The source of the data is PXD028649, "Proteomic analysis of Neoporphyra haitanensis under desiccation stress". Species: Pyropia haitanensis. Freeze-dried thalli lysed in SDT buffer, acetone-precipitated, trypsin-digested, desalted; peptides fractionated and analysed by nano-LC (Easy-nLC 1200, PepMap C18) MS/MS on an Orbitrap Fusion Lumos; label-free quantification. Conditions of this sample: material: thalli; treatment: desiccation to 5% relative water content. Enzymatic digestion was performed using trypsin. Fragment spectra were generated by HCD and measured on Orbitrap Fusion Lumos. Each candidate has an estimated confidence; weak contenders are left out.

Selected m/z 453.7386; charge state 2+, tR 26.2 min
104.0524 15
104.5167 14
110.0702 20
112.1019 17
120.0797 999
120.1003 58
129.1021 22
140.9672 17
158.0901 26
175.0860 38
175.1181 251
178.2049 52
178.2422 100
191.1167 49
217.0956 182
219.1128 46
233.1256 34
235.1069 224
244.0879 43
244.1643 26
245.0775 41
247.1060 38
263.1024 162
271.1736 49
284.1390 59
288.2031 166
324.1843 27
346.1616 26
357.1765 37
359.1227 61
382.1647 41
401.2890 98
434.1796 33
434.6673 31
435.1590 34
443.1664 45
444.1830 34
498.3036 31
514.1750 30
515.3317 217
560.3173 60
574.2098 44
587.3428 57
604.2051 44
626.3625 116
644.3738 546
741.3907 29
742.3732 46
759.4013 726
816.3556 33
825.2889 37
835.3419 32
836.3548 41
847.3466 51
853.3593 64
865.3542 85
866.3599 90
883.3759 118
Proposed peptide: FDENIIR
Confidence: firm, 99%
Calculated mass: 905.4607 Da
Bonds covered: 6 of 6
Neutral mass: 905.463 Da
Order taken from the database: none
Fragment assignments: 175.1181 y1, 288.2031 y2, 401.2890 y3, 515.3317 y4, 644.3738 y5, 759.4013 y6, 263.1024 b2, 158.0901 y1-NH3, 271.1736 y2-NH3, 498.3036 y4-NH3, 626.3625 y5-H2O, 741.3907 y6-H2O, 742.3732 y6-NH3, 235.1069 a2, 245.0775 int. DE, 357.1765 int. ENI, 359.1227 int. DEN, 120.0797 imm F